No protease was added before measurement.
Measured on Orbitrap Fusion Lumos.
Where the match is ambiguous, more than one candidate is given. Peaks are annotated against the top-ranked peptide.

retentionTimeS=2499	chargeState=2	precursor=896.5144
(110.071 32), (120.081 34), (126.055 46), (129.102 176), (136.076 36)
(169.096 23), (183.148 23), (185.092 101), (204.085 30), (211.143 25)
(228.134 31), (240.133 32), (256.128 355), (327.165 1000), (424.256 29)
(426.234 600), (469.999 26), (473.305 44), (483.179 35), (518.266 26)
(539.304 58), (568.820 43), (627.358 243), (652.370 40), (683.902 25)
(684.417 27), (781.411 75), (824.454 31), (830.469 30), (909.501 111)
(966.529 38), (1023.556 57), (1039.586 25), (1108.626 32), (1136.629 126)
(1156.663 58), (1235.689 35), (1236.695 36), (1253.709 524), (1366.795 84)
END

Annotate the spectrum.
mz,ion
473.305,y5
830.469,y8 +DIE
1156.663,y11 +PTK
1253.709,y12 +P
627.358,y12++
1366.795,y13 +L
683.902,y13++
185.092,b2 +[Acetyl]-AA
256.128,b3 +A
327.165,b4 +A
426.234,b5 +V
539.304,b11++
1235.689,y12-H2O
1236.695,y12-NH3
228.134,a3
183.148,int. LP-CO
211.143,int. LP
424.256,int. PPTK
652.370,int. PPTKDI

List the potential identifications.
[Acetyl]-AAAAVLPPTKDIEKGGLV - 0.99

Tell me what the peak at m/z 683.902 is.
The m/z 683.902 peak is y13++, meaning the last 13 residues (LPPTKDIEKGGLV), charge 2+.

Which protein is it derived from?
Small ribosomal subunit protein uS10 (LOC103513610, Q0PXW2), residues 2 to 19.

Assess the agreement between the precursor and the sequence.
With a calculated m/z of 896.5144, the error comes to 0.0 ppm.